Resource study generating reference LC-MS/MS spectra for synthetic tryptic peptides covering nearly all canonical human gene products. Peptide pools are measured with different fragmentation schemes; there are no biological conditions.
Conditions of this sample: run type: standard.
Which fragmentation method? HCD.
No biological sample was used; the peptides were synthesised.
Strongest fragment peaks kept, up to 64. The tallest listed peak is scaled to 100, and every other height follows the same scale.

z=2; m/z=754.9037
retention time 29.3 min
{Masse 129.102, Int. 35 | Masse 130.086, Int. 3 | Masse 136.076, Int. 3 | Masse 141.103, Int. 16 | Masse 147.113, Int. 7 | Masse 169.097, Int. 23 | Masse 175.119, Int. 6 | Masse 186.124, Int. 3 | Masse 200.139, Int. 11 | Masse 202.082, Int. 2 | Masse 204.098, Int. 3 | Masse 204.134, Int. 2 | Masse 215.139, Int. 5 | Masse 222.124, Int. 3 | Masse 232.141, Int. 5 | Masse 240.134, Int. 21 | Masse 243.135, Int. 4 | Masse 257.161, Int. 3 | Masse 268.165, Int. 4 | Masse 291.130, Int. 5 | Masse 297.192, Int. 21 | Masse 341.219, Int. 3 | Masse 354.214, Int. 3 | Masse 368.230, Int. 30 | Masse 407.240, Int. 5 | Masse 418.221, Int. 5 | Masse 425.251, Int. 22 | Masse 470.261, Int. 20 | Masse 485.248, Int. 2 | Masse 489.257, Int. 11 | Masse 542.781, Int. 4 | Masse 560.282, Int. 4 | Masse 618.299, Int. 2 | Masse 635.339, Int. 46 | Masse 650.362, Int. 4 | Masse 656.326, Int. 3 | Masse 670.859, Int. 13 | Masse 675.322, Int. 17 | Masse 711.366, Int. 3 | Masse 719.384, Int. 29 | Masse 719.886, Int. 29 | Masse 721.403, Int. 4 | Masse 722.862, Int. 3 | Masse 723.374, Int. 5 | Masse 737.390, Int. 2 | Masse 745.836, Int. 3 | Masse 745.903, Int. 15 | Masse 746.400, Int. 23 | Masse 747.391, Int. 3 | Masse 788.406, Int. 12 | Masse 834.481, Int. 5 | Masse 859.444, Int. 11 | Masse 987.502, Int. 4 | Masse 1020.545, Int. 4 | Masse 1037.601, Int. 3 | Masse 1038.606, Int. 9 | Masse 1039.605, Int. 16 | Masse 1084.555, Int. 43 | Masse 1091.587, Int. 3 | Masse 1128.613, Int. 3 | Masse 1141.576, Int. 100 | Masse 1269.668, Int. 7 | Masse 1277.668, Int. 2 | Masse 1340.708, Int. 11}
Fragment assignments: y1 at 175.119 | y2 at 232.141 | y3 at 418.221 | y4 at 489.257 | y5 at 618.299 | y6 at 675.322 | y7 at 788.406 | y8 at 859.444 | y9 at 987.502 | y10 at 1084.555 | y10++ at 542.781 | y11 at 1141.576 | y12 at 1269.668 | y12++ at 635.339 | y13 at 1340.708 | y13++ at 670.859 | y14++ at 719.384 | b2 at 169.097 | b3 at 240.134 | b4 at 368.230 | b5 at 425.251 | b7 at 650.362 | b8 at 721.403 | b9 at 834.481 | b11 at 1020.545 | b12 at 1091.587 | b13 at 1277.668 | y9-H2O++ at 485.248 | b3-H2O at 222.124 | b5-H2O at 407.240 | a2 at 141.103 | p-H2O++ at 745.903 | KG internal at 186.124 | AK internal at 200.139 | AKG internal at 257.161 | PAK internal at 297.192 | PAKG internal at 354.214 | y14++ 13C at 719.886 | p-H2O++ 13C at 746.400
Assignment: APAKGPQALGEAWGR
Confidence: near certain, 99%
Alternative assignments: nothing close
Modifications: none
Formula: C67H105N21O19
Calculated monoisotopic mass: 1507.7896 Da
Precursor mass error: +2.2 ppm
Share of listed intensity explained: 79%
Cleavages seen: 14 of 14
Precursor neutral mass: 1507.793 Da
Stretches of unproven order: none